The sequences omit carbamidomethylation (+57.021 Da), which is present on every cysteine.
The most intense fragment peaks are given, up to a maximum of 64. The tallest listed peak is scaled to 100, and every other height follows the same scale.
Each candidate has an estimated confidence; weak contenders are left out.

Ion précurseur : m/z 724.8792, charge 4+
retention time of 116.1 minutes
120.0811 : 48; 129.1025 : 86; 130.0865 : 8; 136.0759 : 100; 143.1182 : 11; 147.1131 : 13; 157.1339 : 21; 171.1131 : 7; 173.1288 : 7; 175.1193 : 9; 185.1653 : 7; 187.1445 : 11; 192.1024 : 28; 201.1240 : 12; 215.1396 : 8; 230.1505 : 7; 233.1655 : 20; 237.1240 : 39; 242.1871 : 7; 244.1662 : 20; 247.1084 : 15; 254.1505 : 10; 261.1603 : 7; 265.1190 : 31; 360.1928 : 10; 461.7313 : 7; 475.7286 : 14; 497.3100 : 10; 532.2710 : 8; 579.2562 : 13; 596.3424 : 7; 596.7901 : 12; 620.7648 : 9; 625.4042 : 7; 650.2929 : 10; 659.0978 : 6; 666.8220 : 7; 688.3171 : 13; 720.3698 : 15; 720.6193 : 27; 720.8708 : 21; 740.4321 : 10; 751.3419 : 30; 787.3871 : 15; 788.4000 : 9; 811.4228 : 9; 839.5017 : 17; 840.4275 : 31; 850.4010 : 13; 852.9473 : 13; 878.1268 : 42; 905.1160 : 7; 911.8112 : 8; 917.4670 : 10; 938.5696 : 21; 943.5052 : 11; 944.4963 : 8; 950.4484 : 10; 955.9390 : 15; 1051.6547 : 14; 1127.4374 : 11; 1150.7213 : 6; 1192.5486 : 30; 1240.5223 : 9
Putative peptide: ALNDHHVYLEGTLLKPNMVTAGQSCK
Probability correct: 90%
PTMs: only the fixed ones; Molecular formula: C125H202N36O39S2; Monoisotopic mass: 2895.4371 Da; Backbone bonds with an ion: 10 of 25; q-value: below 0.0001; Observed mass: 2895.488 Da
Labelled peaks:
- 136.0759: Imm-Y
- 129.1025: y1-H2O
- 1192.5486: y11
- 751.3419: y7
- 720.6193: precursor-H2O⁴⁺ 13C
- 157.1339: a2
- 720.8708: precursor-H2O⁴⁺ 13C2
- 787.3871: b7
- 720.3698: precursor-H2O⁴⁺
- 475.7286: b8²⁺
- 688.3171: b6
- 579.2562: y5
- 147.1131: y1
- 596.7901: b10²⁺
- 650.2929: y6
- 917.4670: y17²⁺
- 950.4484: b8
- 532.2710: b9²⁺
- 130.0865: y1-NH3
- 666.8220: b12-H2O²⁺
Probable co-eluting peptide: YTISASNAHGNDSADIEVIVVDKPGVPK (4+), giving y2 244.1662, b2 265.1190, y5 497.3100, y6 625.4042, y7 740.4321, y8 839.5017, y9 938.5696, y10 1051.6547, y11 1150.7213

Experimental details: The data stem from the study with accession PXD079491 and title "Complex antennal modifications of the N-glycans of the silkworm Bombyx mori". The sample originates from Bombyx mori. The study characterises the N-glycome and N-glycoproteome of the silkworm Bombyx mori larvae and pupae, including virus-susceptible and virus-resistant strains, and finds glucuronylated and phosphorylcholine-modified glycans. The deposited run is a HILIC-enriched tryptic glycopeptide sample used to identify which proteins carry these glycans. Conditions of this sample: extract: HILIC glycopeptide enrichment, trypsin in-solution digest. Protease for the digest: trypsin. Mass spectrometer: Q Exactive HF. Fragmentation method: HCD.